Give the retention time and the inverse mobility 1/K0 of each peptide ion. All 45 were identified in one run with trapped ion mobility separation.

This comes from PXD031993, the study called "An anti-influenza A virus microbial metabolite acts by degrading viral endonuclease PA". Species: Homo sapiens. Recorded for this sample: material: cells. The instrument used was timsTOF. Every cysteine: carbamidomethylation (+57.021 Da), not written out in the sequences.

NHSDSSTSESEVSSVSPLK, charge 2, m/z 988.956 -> 1/K0 1.167, RT 23.1 min
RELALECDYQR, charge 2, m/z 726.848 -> 1/K0 1.005, RT 21.5 min
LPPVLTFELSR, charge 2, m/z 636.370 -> 1/K0 0.947, RT 71.5 min
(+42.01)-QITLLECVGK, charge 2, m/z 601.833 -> 1/K0 0.930, RT 41.9 min
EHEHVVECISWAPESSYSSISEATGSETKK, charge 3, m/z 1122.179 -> 1/K0 1.214, RT 43.8 min
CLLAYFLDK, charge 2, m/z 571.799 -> 1/K0 0.899, RT 74.2 min
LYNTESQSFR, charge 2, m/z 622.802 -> 1/K0 0.928, RT 19.7 min
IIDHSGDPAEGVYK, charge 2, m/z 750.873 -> 1/K0 1.032, RT 18.4 min
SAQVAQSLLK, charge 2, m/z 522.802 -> 1/K0 0.868, RT 28.5 min
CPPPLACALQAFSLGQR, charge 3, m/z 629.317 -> 1/K0 0.893, RT 81.4 min
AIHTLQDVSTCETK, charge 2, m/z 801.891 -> 1/K0 1.064, RT 18.9 min
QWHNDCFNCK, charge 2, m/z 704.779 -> 1/K0 0.968, RT 13.0 min
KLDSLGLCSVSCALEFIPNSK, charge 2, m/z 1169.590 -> 1/K0 1.272, RT 76.2 min
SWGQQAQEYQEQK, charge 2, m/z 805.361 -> 1/K0 1.031, RT 19.4 min
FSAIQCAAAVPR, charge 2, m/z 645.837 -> 1/K0 0.932, RT 37.1 min
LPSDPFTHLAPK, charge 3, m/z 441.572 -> 1/K0 0.821, RT 43.8 min
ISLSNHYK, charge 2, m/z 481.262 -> 1/K0 0.864, RT 11.7 min
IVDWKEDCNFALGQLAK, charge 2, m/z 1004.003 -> 1/K0 1.183, RT 58.9 min
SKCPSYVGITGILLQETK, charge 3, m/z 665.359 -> 1/K0 0.978, RT 63.4 min
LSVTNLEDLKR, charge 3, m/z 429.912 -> 1/K0 0.763, RT 37.8 min
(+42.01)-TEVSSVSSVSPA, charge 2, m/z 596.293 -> 1/K0 0.917, RT 20.5 min
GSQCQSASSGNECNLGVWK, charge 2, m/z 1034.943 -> 1/K0 1.154, RT 31.7 min
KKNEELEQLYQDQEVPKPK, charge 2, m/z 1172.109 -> 1/K0 1.257, RT 27.3 min
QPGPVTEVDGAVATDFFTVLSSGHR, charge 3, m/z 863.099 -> 1/K0 1.107, RT 82.3 min
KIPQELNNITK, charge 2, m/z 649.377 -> 1/K0 0.972, RT 24.2 min
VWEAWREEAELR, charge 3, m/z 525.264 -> 1/K0 0.810, RT 44.3 min
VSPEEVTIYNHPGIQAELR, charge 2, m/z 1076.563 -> 1/K0 1.220, RT 47.0 min
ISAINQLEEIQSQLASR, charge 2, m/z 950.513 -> 1/K0 1.177, RT 74.1 min
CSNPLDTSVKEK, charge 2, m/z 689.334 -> 1/K0 1.002, RT 14.1 min
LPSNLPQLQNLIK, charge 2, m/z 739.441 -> 1/K0 1.020, RT 69.6 min
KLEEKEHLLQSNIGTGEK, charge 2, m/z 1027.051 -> 1/K0 1.224, RT 17.5 min
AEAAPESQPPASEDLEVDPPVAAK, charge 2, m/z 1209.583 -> 1/K0 1.291, RT 42.2 min
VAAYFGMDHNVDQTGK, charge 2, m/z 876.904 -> 1/K0 1.141, RT 30.4 min
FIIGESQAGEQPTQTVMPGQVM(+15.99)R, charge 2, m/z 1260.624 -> 1/K0 1.296, RT 51.5 min
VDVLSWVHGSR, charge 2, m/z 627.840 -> 1/K0 0.970, RT 51.7 min
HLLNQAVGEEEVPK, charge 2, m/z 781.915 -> 1/K0 1.121, RT 26.9 min
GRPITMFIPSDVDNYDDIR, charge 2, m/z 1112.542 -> 1/K0 1.281, RT 62.7 min
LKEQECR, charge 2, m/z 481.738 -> 1/K0 0.823, RT 5.4 min
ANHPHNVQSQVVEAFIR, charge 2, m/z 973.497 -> 1/K0 1.202, RT 38.6 min
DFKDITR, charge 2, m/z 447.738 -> 1/K0 0.796, RT 15.9 min
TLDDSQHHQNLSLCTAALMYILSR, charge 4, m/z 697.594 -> 1/K0 0.843, RT 80.5 min
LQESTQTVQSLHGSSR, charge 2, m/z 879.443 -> 1/K0 1.156, RT 13.2 min
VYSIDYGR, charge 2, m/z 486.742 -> 1/K0 0.885, RT 25.4 min
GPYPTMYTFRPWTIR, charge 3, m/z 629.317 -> 1/K0 0.927, RT 65.4 min
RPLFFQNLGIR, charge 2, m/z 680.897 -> 1/K0 1.004, RT 55.5 min